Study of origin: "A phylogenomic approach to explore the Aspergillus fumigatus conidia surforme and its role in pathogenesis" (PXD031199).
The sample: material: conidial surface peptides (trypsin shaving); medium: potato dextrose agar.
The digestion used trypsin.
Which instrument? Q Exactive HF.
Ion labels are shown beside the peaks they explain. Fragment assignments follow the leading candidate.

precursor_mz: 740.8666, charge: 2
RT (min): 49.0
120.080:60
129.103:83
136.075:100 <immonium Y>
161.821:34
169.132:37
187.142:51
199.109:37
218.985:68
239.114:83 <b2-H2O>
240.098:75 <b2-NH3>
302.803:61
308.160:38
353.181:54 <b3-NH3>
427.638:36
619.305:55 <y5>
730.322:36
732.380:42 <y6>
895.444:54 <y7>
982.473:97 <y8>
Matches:
#1 QQLESYISRVEE, probability 90%
Mods: none | Error: -1.3 ppm | Bond coverage: 4 of 11 | Residues whose order the peaks leave open: Q1-E4, S8-E12